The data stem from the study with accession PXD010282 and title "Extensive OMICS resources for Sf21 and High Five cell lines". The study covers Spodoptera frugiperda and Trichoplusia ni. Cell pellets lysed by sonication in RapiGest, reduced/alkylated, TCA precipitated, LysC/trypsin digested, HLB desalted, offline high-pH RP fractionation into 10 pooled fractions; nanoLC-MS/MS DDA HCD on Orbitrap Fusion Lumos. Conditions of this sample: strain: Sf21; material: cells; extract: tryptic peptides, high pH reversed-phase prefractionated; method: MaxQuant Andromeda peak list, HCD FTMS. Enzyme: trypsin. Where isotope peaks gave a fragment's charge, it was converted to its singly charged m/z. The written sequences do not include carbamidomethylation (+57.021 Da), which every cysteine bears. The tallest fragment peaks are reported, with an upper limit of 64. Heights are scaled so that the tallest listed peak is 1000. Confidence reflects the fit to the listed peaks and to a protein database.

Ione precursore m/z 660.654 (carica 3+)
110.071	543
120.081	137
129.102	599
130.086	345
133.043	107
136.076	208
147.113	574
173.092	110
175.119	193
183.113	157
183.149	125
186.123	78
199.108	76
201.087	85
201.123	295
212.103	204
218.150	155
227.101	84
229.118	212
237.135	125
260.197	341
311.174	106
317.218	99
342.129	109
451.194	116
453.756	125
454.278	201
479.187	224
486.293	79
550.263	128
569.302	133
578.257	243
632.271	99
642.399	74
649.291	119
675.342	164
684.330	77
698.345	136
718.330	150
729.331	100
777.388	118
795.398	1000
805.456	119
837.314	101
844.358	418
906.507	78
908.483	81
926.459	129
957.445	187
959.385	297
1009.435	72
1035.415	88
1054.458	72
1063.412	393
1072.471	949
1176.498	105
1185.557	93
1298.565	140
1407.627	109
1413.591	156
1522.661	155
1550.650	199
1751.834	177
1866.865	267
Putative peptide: IDCSRPLDDLPEDHVAK, probability 0.99
Modified residues: only the fixed ones
Formula: C83H134N24O30S
Calculated monoisotopic mass: 1978.9418 Da
Intensity explained: 58%
Bonds covered: 12 of 16
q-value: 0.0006
Labelled peaks:
110.071	543 (Imm-H)
120.081	137 (n/a)
129.102	599 (y1-H2O)
130.086	345 (y1-NH3)
133.043	107 (Imm-C(cam))
136.076	208 (n/a)
147.113	574 (y1)
173.092	110 (n/a)
175.119	193 (n/a)
183.113	157 (n/a)
183.149	125 (n/a)
186.123	78 (n/a)
199.108	76 (internal-PE-CO)
201.087	85 (n/a)
201.123	295 (a2)
212.103	204 (n/a)
218.150	155 (y2)
227.101	84 (internal-PE)
229.118	212 (b2)
237.135	125 (internal-HV)
260.197	341 (n/a)
311.174	106 (n/a)
317.218	99 (y3)
342.129	109 (internal-PED)
451.194	116 (n/a)
453.756	125 (n/a)
454.278	201 (y4)
479.187	224 (internal-PEDH)
486.293	79 (n/a)
550.263	128 (n/a)
569.302	133 (y5)
578.257	243 (internal-PEDHV)
632.271	99 (n/a)
642.399	74 (n/a)
649.291	119 (internal-PEDHVA)
675.342	164 (n/a)
684.330	77 (n/a)
698.345	136 (y6)
718.330	150 (n/a)
729.331	100 (b6)
777.388	118 (y7-H2O)
795.398	1000 (y7)
805.456	119 (n/a)
837.314	101 (n/a)
844.358	418 (n/a)
906.507	78 (n/a)
908.483	81 (y8)
926.459	129 (n/a)
957.445	187 (b8)
959.385	297 (n/a)
1009.435	72 (n/a)
1035.415	88 (n/a)
1054.458	72 (b9-H2O)
1063.412	393 (n/a)
1072.471	949 (b9)
1176.498	105 (n/a)
1185.557	93 (b10)
1298.565	140 (n/a)
1407.627	109 (n/a)
1413.591	156 (n/a)
1522.661	155 (n/a)
1550.650	199 (n/a)
1751.834	177 (y15)
1866.865	267 (y16)